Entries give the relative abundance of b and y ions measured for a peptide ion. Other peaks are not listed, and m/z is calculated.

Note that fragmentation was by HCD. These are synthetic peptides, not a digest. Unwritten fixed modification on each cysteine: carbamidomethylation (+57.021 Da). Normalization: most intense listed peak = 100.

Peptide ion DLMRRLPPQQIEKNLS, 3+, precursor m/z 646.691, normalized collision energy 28
106.0499	11	y1
219.1339	22	y2
229.1183	9	b2
333.1768	3	y3
336.6841	5	b5 2+
393.2262	5	b6 2+
461.2718	3	y4
528.7878	3	y9 2+
554.3082	7	b9 2+
577.3142	4	y10 2+
590.3144	3	y5
618.3375	22	b10 2+
674.8795	17	b11 2+
739.4008	59	b12 2+
803.4483	100	b13 2+
831.4570	3	y7
860.4698	56	b14 2+

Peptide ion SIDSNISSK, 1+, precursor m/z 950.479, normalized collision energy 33
147.1128	12	y1
201.1234	34	b2
234.1448	24	y2
316.1503	51	b3
321.1768	100	y3
403.1823	21	b4
434.2609	55	y4
517.2253	71	b5
548.3038	23	y5
630.3093	52	b6
635.3359	58	y6
717.3414	11	b7
750.3629	39	y7
804.3734	3	b8
863.4469	3	y8

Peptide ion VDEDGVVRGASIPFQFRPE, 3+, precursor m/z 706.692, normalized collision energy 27
148.0604	2	y1
215.1026	18	b2
245.1132	4	y2
338.6743	1	y5 2+
344.1452	4	b3
401.2143	3	y3
412.2085	1	y6 2+
459.1722	3	b4
460.7349	100	y7 2+
464.2302	1	b9 2+
499.7487	2	b10 2+
516.1936	2	b5
517.2769	4	y8 2+
543.2647	7	b11 2+
548.2827	11	y4
599.8068	2	b12 2+
615.2620	2	b6
648.3331	1	b13 2+
676.3413	22	y5
702.8727	4	y12 2+
752.4070	11	y13 2+
801.9412	3	y14 2+
823.4097	15	y6
830.4519	19	y15 2+
870.4316	1	b8
887.9654	18	y16 2+
920.4625	82	y7
937.4814	3	b17 2+
952.4867	35	y17 2+
998.4902	2	b10
1010.0002	30	y18 2+
1033.5465	1	y8
1085.5222	19	b11
1120.5786	2	y9
1198.6062	35	b12

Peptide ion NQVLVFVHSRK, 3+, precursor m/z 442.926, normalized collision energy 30
147.1128	10	y1
243.1088	33	b2
264.1561	20	y4 2+
303.2139	2	y2
313.6903	12	y5 2+
342.1772	9	b3
387.2245	60	y6 2+
390.2459	19	y3
436.7587	70	y7 2+
493.3007	100	y8 2+
527.3049	54	y4
542.8349	38	y9 2+
606.8642	1	y10 2+
626.3733	30	y5
773.4417	58	y6
872.5101	24	y7
985.5942	2	y8

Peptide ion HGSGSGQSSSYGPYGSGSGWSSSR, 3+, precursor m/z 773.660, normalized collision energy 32
175.1190	7	y1
195.0876	9	b2
262.1510	7	y2
282.1197	2	b3
306.1302	8	b7 2+
339.1411	3	b4
349.1830	13	y3
349.6463	17	b8 2+
426.1732	10	b5
436.2150	34	y4
483.1946	7	b6
546.7207	4	b12 2+
565.7467	3	y11 2+
595.2471	4	b13 2+
611.2532	30	b7
614.2731	43	y12 2+
622.2944	12	y5
642.7838	17	y13 2+
679.3158	30	y6
698.2852	17	b8
705.2895	2	b15 2+
724.3155	4	y14 2+
766.3478	21	y7
785.3173	12	b9
823.3693	53	y8
872.3493	25	b10
910.4013	41	y9
967.4228	100	y10
1019.4303	3	y21 2+
1035.4126	23	b11
1092.4341	50	b12
1130.4861	29	y11
1227.5389	43	y12
1284.5603	35	y13
1352.5502	6	b14
1409.5717	2	b15
1447.6237	6	y14
1534.6558	3	y15

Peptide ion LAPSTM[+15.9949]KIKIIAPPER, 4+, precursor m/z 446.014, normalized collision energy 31
175.1190	32	y1
185.1284	55	b2
201.1108	1	y3 2+
249.6372	74	y4 2+
282.1812	1	b3
285.1557	3	y5 2+
304.1616	5	y2
329.5283	1	b9 3+
341.6978	1	y6 2+
367.2230	2	b10 3+
398.2398	1	y7 2+
401.2143	78	y3
429.7413	1	b8 2+
437.9321	3	y11 3+
462.2873	5	y8 2+
493.2986	1	b14 3+
493.7888	15	b9 2+
498.2671	100	y4
500.6253	2	y13 3+
518.8293	5	y9 2+
532.9763	41	y14 3+
550.3308	37	b10 2+
556.6553	3	y15 3+
569.3042	49	y5
582.8768	2	y10 2+
682.3882	28	y6
706.9183	5	y12 2+
745.3913	1	b7
750.4343	13	y13 2+
795.4723	11	y7
798.9608	1	y14 2+
858.4753	1	b8
923.5673	5	y8
986.5703	1	b9
1036.6514	2	y9
1099.6544	2	b10

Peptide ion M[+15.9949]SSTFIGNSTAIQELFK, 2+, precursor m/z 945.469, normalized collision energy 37
147.1128	23	y1
235.0747	100	b2
294.1812	22	y2
322.1067	9	b3
407.2653	20	y3
536.3079	28	y4
664.3665	25	y5
777.4505	15	y6
848.4876	14	y7
949.5353	12	y8
1150.6102	11	y10
1207.6317	30	y11

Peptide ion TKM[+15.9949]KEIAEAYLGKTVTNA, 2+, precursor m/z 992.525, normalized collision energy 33
204.0979	36	y2
230.1499	100	b2
305.1456	38	y3
377.1853	56	b3
505.2803	38	b4
591.2972	22	b10 2+
633.3566	36	y6
676.3500	19	b12 2+
690.3781	95	y7
740.3881	25	y14 2+
740.3974	25	b13 2+
747.4069	64	b6
790.9213	49	b14 2+
803.4622	57	y8
804.4356	19	y15 2+
818.4440	50	b7
840.4554	26	b15 2+
877.9533	25	y16 2+
890.9793	22	b16 2+
947.4866	63	b8
966.5255	53	y9
1018.5237	42	b9
1037.5626	47	y10
1166.6052	45	y11
1181.5870	48	b10
1237.6423	58	y12
1294.6711	50	b11
1350.7263	41	y13